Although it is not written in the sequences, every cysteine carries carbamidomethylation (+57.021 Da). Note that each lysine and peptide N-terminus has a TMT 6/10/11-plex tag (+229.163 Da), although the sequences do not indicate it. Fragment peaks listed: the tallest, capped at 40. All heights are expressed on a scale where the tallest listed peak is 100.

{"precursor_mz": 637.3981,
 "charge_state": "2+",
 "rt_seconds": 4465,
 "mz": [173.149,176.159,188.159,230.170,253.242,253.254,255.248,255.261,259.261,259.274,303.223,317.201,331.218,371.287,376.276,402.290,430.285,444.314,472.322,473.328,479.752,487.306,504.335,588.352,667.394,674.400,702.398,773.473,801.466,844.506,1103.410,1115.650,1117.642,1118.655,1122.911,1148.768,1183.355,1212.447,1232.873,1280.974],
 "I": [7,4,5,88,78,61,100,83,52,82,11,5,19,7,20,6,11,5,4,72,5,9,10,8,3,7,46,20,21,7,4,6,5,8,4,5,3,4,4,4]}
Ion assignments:
| m/z | ion |
|---|---|
| 230.170 | whole tag |
| 303.223 | a1 |
| 331.218 | b1 |
| 376.276 | y1 |
| 402.290 | a2 |
| 430.285 | b2 |
| 473.328 | y2 |
| 487.306 | b3 |
| 588.352 | b4 |
| 674.400 | a5 |
| 702.398 | b5 |
| 773.473 | a6 |
| 801.466 | b6 |
| 844.506 | y6 |
Hits:
1. TVGTNVPK: 99%
Mass error: +0.7 ppm
Explained intensity: 38%
Backbone bonds with an ion: 7 of 7
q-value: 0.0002
Protein: Elongation factor G, mitochondrial (MGAL_10B091594, A0A8B6E8G0)
Location: 574-581
Measured neutral mass: 1272.782 Da
Residues the ladder does not order: none

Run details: The sample comes from Mytilus galloprovincialis. Sample conditions: material: oocytes; multiplexed conditions: seawater control, DMSO 1.5 M, ethylene glycol 1.5 M, each cryoprotectant with flash freezing or monitored slow freezing; fraction: 6. The protease used was trypsin. Source instrument: LTQ Orbitrap Elite.